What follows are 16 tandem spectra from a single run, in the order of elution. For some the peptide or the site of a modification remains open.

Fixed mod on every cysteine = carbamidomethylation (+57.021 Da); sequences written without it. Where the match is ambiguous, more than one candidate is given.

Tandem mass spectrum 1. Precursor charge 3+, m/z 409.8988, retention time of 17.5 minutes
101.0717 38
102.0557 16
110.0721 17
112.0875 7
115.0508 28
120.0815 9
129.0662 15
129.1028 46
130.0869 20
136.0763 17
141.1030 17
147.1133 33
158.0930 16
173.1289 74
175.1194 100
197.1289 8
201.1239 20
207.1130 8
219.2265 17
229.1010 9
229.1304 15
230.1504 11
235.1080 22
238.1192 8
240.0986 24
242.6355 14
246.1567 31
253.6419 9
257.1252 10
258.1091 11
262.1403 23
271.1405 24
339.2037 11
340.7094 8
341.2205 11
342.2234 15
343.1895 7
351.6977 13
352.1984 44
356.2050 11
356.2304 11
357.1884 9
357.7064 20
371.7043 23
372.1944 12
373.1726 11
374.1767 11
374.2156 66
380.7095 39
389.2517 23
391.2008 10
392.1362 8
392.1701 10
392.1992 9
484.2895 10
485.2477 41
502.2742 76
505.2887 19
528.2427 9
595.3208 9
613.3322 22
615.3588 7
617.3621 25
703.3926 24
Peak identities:
101.0717  immonium Q
102.0557  immonium E
112.0875  immonium R-NH3
158.0930  y1-NH3+
175.1194  y1+
229.1304  y2-NH3+
246.1567  y2+
339.2037  b2-NH3+
356.2050  y3-H2O+
356.2304  b2+
357.1884  y3-NH3+
374.2156  y3+
484.2895  b3+
485.2477  y4-NH3+
502.2742  y4+
595.3208  b4-H2O+
613.3322  b4+
615.3588  y5+
Proposed sequence: LK(+114.04)QELQQAR, 99%
Calculated monoisotopic mass: 1226.6731 Da
Precursor mass error: +1.2 ppm
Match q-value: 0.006
Protein's organism: Homo sapiens
Measured neutral mass: 1226.675 Da
Order not shown by the fragments: L1-K2

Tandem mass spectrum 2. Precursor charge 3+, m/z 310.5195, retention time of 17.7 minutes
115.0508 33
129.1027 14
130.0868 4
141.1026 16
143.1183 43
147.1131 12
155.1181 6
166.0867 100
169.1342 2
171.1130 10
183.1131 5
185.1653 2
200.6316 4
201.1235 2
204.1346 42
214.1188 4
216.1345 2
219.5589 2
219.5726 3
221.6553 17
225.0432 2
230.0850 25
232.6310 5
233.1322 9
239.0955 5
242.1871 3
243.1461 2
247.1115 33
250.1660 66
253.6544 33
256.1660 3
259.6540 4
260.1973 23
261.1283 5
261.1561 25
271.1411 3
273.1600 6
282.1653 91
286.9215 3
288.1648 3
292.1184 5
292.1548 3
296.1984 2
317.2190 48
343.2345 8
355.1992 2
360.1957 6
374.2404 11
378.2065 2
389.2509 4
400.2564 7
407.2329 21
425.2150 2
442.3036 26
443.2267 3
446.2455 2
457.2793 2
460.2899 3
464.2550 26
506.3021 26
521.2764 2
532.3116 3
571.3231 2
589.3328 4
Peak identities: no ion series assigned
Proposed sequence: not identified
Measured neutral mass: 928.537 Da

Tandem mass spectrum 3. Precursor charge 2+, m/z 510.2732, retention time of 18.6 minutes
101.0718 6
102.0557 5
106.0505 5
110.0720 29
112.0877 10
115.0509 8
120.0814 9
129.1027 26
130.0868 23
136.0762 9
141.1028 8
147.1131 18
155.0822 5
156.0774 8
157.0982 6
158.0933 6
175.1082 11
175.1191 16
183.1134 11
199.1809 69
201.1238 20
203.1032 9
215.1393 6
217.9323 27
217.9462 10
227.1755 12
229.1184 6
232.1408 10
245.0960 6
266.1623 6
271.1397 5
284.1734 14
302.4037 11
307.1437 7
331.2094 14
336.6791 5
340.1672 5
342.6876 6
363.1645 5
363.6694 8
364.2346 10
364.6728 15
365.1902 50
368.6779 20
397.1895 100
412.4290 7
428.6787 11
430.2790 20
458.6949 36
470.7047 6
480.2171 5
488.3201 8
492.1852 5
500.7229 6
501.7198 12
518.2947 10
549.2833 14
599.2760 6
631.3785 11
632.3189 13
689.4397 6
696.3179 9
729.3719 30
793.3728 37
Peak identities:
129.1027  y1-H2O+
130.0868  y1-NH3+
147.1131  y1+
199.1809  a2+
227.1755  b2+
307.1437  y2+
365.1902  y5-CH4SO++
397.1895  y5++
549.2833  y3+
632.3189  y4-CH4SO+
696.3179  y4+
729.3719  y5-CH4SO+
793.3728  y5+
Proposed sequence: LLPM(+15.99)K(+114.04)CK, 90%
Calculated monoisotopic mass: 1018.5304 Da
Precursor mass error: +1.5 ppm
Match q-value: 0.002
Protein's organism: Homo sapiens
Measured neutral mass: 1018.532 Da
Order not shown by the fragments: none

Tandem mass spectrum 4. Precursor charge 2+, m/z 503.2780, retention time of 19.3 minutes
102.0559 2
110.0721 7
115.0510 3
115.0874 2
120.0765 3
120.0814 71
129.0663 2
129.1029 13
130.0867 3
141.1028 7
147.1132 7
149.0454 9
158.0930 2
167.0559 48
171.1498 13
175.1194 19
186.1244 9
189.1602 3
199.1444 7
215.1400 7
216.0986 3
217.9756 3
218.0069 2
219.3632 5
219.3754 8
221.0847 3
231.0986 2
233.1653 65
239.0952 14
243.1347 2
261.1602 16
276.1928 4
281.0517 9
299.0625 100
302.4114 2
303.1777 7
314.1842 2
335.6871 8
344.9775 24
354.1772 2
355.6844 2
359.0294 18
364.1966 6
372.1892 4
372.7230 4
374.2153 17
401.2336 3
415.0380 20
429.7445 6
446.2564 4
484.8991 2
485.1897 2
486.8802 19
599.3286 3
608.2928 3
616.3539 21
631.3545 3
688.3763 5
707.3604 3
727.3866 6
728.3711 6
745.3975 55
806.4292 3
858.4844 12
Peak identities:
102.0559  immonium E
120.0814  immonium F
158.0930  y1-NH3+
175.1194  y1+
215.1400  internal-LE-CO
233.1653  a2+
243.1347  internal-LE
261.1602  b2+
303.1777  y2+
314.1842  internal-K(+114.04)A
364.1966  y5-H2O++
372.1892  b3-H2O+
374.2153  y3+
429.7445  y6++
599.3286  y4-NH3+
616.3539  y4+
727.3866  y5-H2O+
728.3711  y5-NH3+
745.3975  y5+
858.4844  y6+
Proposed sequence: FLEK(+114.04)AQR, 98%
Calculated monoisotopic mass: 1004.5403 Da
Precursor mass error: +1.1 ppm
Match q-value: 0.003
Protein's organism: Homo sapiens
Measured neutral mass: 1004.541 Da
Order not shown by the fragments: none

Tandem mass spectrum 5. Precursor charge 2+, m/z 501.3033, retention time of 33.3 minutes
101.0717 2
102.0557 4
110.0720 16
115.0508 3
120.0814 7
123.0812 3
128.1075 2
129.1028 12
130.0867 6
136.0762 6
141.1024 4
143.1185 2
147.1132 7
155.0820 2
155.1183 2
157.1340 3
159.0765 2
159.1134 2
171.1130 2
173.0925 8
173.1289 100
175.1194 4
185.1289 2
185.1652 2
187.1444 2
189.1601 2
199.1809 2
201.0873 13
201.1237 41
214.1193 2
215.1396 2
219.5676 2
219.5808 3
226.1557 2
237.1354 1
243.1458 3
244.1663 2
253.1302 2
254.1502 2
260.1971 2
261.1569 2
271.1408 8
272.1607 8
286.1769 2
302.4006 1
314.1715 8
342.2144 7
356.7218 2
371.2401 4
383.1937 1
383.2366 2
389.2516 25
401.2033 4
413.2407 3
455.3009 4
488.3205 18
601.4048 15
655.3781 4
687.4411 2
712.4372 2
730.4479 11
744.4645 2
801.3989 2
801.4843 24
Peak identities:
102.0557  immonium E
129.1028  y1-H2O+
130.0867  y1-NH3+
147.1132  y1+
157.1340  internal-LA-CO
173.0925  internal-AE-CO
173.1289  a2+
185.1289  internal-LA
201.0873  internal-AE
201.1237  b2+
244.1663  a3+
254.1502  b3-H2O+
272.1607  b3+
314.1715  internal-LAE
342.2144  internal-VK(+114.04)
356.7218  y5-H2O++
371.2401  y2-H2O+
383.1937  b4-H2O+
389.2516  y2+
401.2033  b4+
413.2407  internal-AEIV
455.3009  internal-IVK(+114.04)
488.3205  y3+
601.4048  y4+
712.4372  y5-H2O+
730.4479  y5+
801.4843  y6+
Proposed sequence: SLAEIVK(+114.04)K, 95%
Calculated monoisotopic mass: 1000.5917 Da
Precursor mass error: +0.4 ppm
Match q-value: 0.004
Protein's organism: Homo sapiens
Measured neutral mass: 1000.592 Da
Order not shown by the fragments: S1-L2

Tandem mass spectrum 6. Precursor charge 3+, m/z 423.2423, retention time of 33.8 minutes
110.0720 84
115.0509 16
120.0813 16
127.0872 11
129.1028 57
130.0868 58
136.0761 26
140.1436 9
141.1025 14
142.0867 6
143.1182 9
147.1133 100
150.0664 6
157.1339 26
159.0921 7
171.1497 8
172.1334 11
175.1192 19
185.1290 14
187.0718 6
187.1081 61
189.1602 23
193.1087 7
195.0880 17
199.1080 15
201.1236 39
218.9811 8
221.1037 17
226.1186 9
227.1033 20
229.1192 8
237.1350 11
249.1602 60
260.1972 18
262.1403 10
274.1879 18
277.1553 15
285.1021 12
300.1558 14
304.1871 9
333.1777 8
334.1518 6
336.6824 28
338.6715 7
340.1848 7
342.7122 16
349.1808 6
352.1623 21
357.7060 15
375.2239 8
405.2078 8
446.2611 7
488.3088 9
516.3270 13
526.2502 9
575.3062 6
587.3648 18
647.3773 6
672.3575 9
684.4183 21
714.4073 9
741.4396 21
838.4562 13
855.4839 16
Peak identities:
157.1339  a2+
175.1192  y1+
185.1290  b2+
274.1879  y2+
300.1558  b3+
342.7122  y5++
516.3270  y3+
587.3648  y4+
684.4183  y5+
741.4396  y6+
838.4562  y7-NH3+
855.4839  y7+
Proposed sequence: LADINGPAK(+114.04)VR, 99%
Calculated monoisotopic mass: 1266.7044 Da
Precursor mass error: +0.5 ppm
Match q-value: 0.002
Protein's organism: Homo sapiens
Measured neutral mass: 1266.705 Da
Order not shown by the fragments: L1-A2

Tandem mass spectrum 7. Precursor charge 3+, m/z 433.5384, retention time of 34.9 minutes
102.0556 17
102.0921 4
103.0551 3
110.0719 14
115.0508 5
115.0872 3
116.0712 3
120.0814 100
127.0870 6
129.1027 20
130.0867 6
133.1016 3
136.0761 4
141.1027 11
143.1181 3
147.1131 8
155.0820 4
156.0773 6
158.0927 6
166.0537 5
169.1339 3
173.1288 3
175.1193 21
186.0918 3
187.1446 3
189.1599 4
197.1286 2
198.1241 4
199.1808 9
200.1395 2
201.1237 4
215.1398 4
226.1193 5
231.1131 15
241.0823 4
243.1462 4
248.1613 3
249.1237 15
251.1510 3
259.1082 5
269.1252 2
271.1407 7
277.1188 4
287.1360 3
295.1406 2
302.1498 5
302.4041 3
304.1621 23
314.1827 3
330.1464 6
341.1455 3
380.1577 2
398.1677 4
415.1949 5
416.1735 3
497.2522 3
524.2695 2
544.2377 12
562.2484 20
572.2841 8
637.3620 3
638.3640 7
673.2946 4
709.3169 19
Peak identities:
102.0556  a1+
120.0814  immonium F
158.0927  y1-NH3+
175.1193  y1+
249.1237  a2+
259.1082  b2-H2O+
277.1188  b2+
287.1360  y2-NH3+
304.1621  y2+
314.1827  internal-AK(+114.04)
330.1464  b3-H2O+
415.1949  y3-H2O+
544.2377  y4-H2O+
562.2484  y4+
572.2841  b4-H2O+
709.3169  y5+
Proposed sequence: EFAK(+114.04)FEEER, 85%
Calculated monoisotopic mass: 1297.5939 Da
Precursor mass error: -0.4 ppm
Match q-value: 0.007
Protein's organism: Homo sapiens
Measured neutral mass: 1297.593 Da
Order not shown by the fragments: E1-F2, A3-K4

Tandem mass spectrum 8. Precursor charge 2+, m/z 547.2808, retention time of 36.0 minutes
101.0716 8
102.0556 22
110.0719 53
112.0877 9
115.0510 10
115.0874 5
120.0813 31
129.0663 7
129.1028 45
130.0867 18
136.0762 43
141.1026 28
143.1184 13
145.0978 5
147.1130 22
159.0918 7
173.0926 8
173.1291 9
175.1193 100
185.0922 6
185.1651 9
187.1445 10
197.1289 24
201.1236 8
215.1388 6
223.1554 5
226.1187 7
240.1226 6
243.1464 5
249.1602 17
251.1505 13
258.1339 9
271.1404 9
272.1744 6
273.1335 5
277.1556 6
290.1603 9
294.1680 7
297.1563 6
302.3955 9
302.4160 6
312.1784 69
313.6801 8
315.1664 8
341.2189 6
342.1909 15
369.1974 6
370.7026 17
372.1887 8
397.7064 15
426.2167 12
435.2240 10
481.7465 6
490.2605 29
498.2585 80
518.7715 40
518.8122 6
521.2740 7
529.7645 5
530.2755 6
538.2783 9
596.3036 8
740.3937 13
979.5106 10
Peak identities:
101.0716  immonium Q
102.0556  immonium E
110.0719  immonium H
112.0877  immonium R-NH3
159.0918  immonium W
175.1193  y1+
197.1289  a2+
294.1680  y2-H2O+
312.1784  y2+
370.7026  y4++
426.2167  y5-H2O++
435.2240  y5++
498.2585  y3+
538.2783  precursor-H2O++
596.3036  b4+
740.3937  y4+
Proposed sequence: (-17.03)-QLEK(+114.04)WHR, 75%
Measured neutral mass: 1092.547 Da

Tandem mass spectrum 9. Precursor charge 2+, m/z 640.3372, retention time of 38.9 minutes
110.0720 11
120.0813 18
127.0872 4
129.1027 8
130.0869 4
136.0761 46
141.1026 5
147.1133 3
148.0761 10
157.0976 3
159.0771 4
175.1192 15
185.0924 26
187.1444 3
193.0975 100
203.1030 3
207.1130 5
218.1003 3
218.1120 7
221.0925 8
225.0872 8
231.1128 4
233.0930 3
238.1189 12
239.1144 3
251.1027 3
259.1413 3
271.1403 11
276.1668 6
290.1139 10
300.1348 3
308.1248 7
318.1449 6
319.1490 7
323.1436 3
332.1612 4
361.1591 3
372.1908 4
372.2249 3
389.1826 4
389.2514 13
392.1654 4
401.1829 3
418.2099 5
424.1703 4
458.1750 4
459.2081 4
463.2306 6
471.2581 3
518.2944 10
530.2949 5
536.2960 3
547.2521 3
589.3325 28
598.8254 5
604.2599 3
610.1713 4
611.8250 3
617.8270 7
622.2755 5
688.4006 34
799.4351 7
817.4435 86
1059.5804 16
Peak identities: no ion series assigned
Proposed sequence: unidentified
Measured neutral mass: 1278.660 Da

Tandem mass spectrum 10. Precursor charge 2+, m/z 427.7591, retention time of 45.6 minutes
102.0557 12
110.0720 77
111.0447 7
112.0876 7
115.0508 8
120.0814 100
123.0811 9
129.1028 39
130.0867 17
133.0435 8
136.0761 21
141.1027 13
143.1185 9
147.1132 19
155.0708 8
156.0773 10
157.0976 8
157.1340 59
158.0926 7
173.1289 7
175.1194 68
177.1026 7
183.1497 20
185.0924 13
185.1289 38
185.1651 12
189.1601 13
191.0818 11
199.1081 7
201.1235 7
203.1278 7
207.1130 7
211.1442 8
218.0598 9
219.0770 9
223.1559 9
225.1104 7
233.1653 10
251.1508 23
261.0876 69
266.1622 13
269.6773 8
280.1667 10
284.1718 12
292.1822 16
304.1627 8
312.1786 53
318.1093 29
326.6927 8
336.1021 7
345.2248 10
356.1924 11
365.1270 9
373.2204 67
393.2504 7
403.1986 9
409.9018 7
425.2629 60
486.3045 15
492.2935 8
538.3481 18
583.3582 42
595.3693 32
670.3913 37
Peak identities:
112.0876  immonium R-NH3
157.1340  a2+
158.0926  y1-NH3+
175.1194  y1+
185.1289  b2+
292.1822  y5++
326.6927  y6-H2O++
356.1924  y3-NH3+
373.2204  y3+
486.3045  y4+
583.3582  y5+
670.3913  y6+
Proposed sequence: ALSPLPTR, 85%
Calculated monoisotopic mass: 853.5022 Da
Precursor mass error: +1.7 ppm
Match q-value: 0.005
Protein's organism: Homo sapiens
Measured neutral mass: 853.504 Da
Order not shown by the fragments: A1-L2, P6-T7

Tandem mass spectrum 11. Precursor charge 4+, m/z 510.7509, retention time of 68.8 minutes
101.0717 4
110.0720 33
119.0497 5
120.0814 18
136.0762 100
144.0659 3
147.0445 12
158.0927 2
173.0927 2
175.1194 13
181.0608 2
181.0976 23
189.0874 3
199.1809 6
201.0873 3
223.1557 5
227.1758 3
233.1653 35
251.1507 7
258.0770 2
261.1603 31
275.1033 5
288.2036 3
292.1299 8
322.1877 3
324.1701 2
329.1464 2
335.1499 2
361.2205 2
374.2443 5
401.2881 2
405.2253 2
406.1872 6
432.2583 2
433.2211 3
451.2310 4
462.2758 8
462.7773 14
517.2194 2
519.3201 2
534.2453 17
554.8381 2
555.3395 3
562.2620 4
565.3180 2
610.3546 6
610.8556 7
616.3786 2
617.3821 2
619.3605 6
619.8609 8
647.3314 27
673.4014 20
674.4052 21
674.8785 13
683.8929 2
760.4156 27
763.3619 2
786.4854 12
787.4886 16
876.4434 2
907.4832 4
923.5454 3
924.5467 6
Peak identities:
101.0717  immonium Q
110.0720  immonium H
120.0814  immonium F
158.0927  y1-NH3+
175.1194  y1+
189.0874  a2+
361.2205  y3+
432.2583  y4+
763.3619  y7+
876.4434  y8+
Proposed sequence: DTQDHLAVFHLDSEASVR, 75%
Measured neutral mass: 2038.974 Da
Likely co-fragmented peptide: YQEALHLGSQLLR (3+), giving y2+ 288.2036, b2+ 292.1299, y3+ 401.2881, y5+ 616.3786, y6+ 673.4014, y7+ 786.4854, y8+ 923.5454

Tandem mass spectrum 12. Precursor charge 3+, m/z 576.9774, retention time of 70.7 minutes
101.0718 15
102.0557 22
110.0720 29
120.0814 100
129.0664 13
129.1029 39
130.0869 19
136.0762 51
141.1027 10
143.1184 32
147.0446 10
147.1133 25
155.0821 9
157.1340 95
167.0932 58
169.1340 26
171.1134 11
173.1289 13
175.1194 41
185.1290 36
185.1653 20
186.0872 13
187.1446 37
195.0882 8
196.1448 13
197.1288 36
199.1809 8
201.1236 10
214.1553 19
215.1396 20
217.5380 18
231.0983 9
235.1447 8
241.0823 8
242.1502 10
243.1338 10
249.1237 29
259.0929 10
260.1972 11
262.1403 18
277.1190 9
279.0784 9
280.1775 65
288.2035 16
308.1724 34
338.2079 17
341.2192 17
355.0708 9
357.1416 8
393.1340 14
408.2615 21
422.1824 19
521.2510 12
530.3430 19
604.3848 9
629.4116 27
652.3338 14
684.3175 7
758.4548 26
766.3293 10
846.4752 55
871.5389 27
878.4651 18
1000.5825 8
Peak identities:
101.0718  a1+
102.0557  immonium E
129.1029  y1-H2O+
130.0869  y1-NH3+
147.1133  y1+
214.1553  a2+
242.1502  b2+
262.1403  y2+
338.2079  b3-NH3+
408.2615  b4-H2O+
604.3848  b6-H2O+
652.3338  y10++
766.3293  y6+
Proposed sequence: QILAPVVK(+114.04)EIM(+15.99)DDK, 70%
Measured neutral mass: 1727.910 Da

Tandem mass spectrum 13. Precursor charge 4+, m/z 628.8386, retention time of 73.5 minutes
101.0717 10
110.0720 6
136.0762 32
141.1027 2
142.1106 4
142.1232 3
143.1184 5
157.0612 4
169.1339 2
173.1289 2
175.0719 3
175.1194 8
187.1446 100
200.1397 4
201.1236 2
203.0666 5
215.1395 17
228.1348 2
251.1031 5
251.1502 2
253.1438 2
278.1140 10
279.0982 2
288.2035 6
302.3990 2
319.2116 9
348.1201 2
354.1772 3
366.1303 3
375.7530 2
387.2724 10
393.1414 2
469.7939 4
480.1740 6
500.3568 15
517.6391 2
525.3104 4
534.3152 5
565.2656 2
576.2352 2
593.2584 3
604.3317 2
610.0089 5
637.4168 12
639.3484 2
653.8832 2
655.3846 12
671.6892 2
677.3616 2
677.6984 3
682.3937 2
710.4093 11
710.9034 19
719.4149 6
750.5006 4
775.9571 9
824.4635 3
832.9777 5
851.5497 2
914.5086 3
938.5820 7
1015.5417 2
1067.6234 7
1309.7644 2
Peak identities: no ion series assigned
Proposed sequence: unassigned
Measured neutral mass: 2511.325 Da

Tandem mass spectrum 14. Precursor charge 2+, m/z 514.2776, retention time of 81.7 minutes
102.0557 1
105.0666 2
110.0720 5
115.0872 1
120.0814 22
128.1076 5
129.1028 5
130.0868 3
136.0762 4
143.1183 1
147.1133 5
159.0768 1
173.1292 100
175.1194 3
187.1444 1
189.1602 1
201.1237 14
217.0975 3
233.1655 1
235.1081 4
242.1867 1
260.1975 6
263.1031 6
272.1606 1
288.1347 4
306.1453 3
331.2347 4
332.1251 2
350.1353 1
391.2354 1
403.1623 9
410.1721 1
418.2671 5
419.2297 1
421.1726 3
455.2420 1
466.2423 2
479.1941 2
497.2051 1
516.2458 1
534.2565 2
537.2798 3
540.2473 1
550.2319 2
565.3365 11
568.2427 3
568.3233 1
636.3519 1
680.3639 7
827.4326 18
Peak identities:
120.0814  immonium F
129.1028  y1-H2O+
130.0868  y1-NH3+
147.1133  y1+
159.0768  internal-SA
173.1292  a2+
201.1237  b2+
217.0975  internal-FS-H2O
235.1081  internal-FS
242.1867  y2-H2O+
260.1975  y2+
263.1031  internal-FD
272.1606  internal-SAL
288.1347  internal-FSA-H2O
306.1453  internal-FSA
331.2347  y3+
332.1251  internal-DFS-H2O
350.1353  internal-DFS
410.1721  internal-FDF
418.2671  y4+
419.2297  internal-FSAL
421.1726  internal-DFSA
497.2051  internal-FDFS
565.3365  y5+
680.3639  y6+
827.4326  y7+
Proposed sequence: SIFDFSALK, 99%
Calculated monoisotopic mass: 1026.5386 Da
Precursor mass error: +2.0 ppm
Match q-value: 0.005
Protein's organism: Homo sapiens
Measured neutral mass: 1026.541 Da
Order not shown by the fragments: S1-I2

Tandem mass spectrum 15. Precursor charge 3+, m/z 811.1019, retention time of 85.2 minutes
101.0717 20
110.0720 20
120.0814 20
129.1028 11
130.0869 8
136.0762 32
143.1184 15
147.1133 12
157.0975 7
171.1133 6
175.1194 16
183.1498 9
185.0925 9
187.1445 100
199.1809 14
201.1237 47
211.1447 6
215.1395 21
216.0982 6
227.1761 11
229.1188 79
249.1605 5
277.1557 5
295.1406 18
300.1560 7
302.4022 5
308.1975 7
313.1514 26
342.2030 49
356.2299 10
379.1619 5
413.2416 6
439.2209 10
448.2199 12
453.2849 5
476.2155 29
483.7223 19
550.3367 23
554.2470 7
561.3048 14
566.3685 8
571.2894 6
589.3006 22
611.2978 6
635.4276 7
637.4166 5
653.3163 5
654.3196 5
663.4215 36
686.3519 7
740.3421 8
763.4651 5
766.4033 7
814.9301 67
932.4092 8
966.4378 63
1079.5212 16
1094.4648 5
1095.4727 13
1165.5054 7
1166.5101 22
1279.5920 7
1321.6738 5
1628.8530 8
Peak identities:
101.0717  immonium Q
136.0762  immonium Y
175.1194  y1+
187.1445  a2+
215.1395  b2+
295.1406  internal-PSQ-H2O
308.1975  internal-LPP
313.1514  internal-PSQ
379.1619  internal-SQY
453.2849  internal-PIK(+114.04)
476.2155  internal-PSQY
483.7223  y7++
550.3367  internal-PPIK(+114.04)
566.3685  internal-PIK(+114.04)L
589.3006  internal-PSQYL
611.2978  y4+
663.4215  internal-PPIK(+114.04)L
686.3519  internal-PSQYLP
740.3421  y5+
766.4033  y11++
814.9301  y12++
966.4378  y7+
1079.5212  y8+
1628.8530  y12+
Proposed sequence: TLPSQYLPPIK(+114.04)LPEECIYR, 90%
Calculated monoisotopic mass: 2430.2617 Da
Precursor mass error: +9.1 ppm
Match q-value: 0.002
Protein's organism: Homo sapiens
Measured neutral mass: 2430.284 Da
Order not shown by the fragments: T1-L2, P3-L7, P9-K11, P13-E14, C16-Y18
Likely co-fragmented peptide: DLLIAYYDVDYEK (2+), giving y1+ 147.1133, b2+ 229.1188, b3+ 342.2030, y3+ 439.2209, y4+ 554.2470, y5+ 653.3163, y8+ 1094.4648, y9+ 1165.5054

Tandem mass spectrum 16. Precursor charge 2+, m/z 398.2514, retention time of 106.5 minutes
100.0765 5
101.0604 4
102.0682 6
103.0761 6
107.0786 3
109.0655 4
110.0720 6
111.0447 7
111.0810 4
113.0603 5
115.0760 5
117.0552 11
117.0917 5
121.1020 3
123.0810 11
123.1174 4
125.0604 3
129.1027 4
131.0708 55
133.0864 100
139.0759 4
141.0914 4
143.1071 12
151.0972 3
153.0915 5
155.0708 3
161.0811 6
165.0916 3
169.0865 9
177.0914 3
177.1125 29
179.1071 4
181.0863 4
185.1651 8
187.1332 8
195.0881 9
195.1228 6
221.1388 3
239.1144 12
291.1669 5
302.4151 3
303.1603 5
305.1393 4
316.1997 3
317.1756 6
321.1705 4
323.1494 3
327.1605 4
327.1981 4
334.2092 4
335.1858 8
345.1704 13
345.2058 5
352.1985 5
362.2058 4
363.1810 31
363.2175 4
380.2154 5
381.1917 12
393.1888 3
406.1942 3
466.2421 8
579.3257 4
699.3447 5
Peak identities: no ion series assigned
Proposed sequence: not identified
Measured neutral mass: 794.488 Da

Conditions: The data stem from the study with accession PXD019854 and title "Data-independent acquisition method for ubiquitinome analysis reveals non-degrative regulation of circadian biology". Material from Homo sapiens was analysed. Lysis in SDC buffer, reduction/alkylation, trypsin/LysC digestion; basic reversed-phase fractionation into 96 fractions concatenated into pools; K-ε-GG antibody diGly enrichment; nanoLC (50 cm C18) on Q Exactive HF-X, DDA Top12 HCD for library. The sample: strain: U2OS; material: cells; treatment: MG132 (proteasome inhibitor); dose: 10 µM; time: 4 h; medium: DMEM with 10% fetal bovine serum; extract: diGly (K-ε-GG) antibody enrichment; fraction: pool P2. The protein sample was treated with trypsin for digestion. Dissociation method: HCD.